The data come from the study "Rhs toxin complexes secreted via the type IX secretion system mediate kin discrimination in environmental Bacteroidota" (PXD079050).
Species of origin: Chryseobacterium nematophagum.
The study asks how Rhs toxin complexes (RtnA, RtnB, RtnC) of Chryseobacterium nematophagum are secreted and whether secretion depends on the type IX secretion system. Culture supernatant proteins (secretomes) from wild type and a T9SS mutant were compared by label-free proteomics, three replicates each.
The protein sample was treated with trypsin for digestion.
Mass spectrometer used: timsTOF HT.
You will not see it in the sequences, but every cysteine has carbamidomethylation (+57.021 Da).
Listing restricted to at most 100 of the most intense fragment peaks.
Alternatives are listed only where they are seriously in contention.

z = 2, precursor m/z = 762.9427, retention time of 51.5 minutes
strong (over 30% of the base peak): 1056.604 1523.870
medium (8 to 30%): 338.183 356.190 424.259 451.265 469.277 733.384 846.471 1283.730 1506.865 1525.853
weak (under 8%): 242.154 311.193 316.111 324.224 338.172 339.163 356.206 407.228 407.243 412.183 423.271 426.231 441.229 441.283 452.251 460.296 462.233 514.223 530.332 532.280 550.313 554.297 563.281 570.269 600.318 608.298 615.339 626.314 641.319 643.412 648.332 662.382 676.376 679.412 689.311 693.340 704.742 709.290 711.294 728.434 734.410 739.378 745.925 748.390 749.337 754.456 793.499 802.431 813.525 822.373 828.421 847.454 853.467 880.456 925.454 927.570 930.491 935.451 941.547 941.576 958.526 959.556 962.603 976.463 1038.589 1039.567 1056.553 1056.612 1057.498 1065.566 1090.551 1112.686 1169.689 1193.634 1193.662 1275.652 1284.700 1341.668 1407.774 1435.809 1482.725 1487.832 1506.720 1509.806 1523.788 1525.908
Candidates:
  QINIPIIGLTGSNGK: very high
PTMs: none
Calculated monoisotopic mass: 1523.8671 Da
Precursor mass error: +2.4 ppm
Matched intensity: 54%
Cleavages seen: 8 of 14
Species: Chryseobacterium nematophagum
Measured neutral mass: 1523.871 Da
Residues whose order the peaks leave open: Q1-I2, G8-L9, G11-K15
Fragment ions:
  1056.604 y11
  733.384 y8
  356.190 b3
  846.471 y9
  469.277 b4
  1283.730 y13
  451.265 b4-H2O
  338.183 b3-H2O
  452.251 b4-NH3
  563.281 y6
  339.163 b3-NH3
  441.283 a4
  1169.689 y12
  679.412 b6
  1038.589 y11-H2O
  959.556 y10
  462.233 y5
  941.547 y10-H2O
  242.154 b2
  662.382 b6-NH3
  1039.567 y11-NH3
  962.603 b9